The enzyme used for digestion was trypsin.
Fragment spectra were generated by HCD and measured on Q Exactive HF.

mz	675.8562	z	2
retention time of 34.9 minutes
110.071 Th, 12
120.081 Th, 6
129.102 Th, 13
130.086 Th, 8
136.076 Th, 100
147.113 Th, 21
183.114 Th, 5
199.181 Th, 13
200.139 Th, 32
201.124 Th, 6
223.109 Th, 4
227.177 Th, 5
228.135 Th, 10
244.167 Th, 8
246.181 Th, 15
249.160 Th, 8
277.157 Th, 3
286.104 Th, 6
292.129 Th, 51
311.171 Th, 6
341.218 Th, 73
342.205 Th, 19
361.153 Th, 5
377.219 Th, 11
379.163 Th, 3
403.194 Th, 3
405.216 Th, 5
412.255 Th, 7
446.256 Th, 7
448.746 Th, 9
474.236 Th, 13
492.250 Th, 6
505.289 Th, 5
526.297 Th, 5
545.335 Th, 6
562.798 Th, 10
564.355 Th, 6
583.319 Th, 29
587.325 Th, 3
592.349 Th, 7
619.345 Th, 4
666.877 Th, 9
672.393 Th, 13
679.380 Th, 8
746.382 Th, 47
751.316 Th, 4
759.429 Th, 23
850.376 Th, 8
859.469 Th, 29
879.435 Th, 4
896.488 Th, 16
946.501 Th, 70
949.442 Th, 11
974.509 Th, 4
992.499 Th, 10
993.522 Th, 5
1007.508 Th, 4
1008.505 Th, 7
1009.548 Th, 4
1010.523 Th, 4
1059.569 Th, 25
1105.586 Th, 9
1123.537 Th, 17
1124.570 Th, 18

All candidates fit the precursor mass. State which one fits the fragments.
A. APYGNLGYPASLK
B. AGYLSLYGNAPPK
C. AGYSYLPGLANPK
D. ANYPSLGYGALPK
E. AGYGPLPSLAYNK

Pick B, AGYLSLYGNAPPK. b and y ion matches: 1 for A, 12 for B, 6 for C, 3 for D and 3 for E.

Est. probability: 0.99
Marked peaks:
136.08 → imm Y
341.22 → y3
946.50 → y9
292.13 → b3
746.38 → y7
859.47 → y8
583.32 → y6
147.11 → y1
474.24 → b5-H2O
129.10 → y1-H2O
377.22 → a4
244.17 → y2
130.09 → y1-NH3
249.16 → internal-YL-CO
412.26 → y4
492.25 → b5
201.12 → internal-LS
183.11 → internal-LS-H2O
526.30 → y5
405.22 → b4
587.33 → b6-H2O
277.16 → internal-YL